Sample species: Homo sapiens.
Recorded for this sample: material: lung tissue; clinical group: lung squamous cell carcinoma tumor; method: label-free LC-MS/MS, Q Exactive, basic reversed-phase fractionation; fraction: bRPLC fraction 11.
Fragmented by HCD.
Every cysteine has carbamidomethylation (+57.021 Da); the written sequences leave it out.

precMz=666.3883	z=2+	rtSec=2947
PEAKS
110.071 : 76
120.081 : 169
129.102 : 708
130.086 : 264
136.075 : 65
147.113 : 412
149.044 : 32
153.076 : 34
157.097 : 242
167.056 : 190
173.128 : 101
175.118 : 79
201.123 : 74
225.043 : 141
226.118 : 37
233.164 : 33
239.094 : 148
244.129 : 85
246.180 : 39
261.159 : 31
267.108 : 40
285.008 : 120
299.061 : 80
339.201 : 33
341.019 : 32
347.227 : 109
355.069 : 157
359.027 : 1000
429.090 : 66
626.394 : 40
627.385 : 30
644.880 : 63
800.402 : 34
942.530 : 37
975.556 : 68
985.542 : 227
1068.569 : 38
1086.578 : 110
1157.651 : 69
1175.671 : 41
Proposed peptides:
1) [Carbamyl]-ISIIRFPDTVK, 99%
Modified residues: carbamylation on the N-terminus
Formula: C61H102N16O17
Precursor error: +0.9 ppm
Observed mass: 1330.762 Da
Residues the ladder does not order: I4-R5, F6-D8
Assignments:
120.081: imm F
129.102: a1
130.086: y1-NH3
147.113: y1
157.097: b1
173.128: SI-CO internal
201.123: SI internal
226.118: b2-H2O
244.129: b2
246.180: y2
339.201: b3-H2O
347.227: y3
626.394: b5
975.556: y8
985.542: b8
1068.569: b9-H2O
1157.651: y10-H2O
1175.671: y10